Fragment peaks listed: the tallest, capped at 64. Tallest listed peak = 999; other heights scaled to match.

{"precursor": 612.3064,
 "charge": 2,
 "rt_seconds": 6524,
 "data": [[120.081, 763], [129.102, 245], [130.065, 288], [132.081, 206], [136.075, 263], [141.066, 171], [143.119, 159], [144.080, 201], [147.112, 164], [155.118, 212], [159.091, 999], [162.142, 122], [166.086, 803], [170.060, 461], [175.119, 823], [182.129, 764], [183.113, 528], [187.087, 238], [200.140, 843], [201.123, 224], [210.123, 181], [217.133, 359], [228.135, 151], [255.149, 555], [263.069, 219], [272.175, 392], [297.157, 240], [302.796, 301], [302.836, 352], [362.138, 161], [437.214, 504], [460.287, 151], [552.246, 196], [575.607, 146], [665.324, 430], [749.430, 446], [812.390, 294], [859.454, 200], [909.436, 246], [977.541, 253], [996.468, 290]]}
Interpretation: QVSPFLDFDR, probability 99%
Mods: none
Calculated mass: 1222.5982 Da
Error: +0.0 ppm
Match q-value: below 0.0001
From protein: Tyrosine--tRNA ligase (tyrS, B4EWL6)
Neutral mass: 1222.598 Da
Residues whose order the peaks leave open: Q1-V2, F8-D9
Ion assignments:
mz,ion
120.081,imm. F
175.119,y1
200.140,a2
210.123,b2-H2O
228.135,b2
297.157,b3-H2O
437.214,y3
552.246,y4
665.324,y5
812.390,y6
909.436,y7
996.468,y8

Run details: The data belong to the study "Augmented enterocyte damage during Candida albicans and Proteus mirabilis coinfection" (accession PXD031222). The study's record names Candida albicans and Proteus mirabilis HI4320. The digesting enzyme was trypsin. For these measurements the instrument was Q Exactive HF.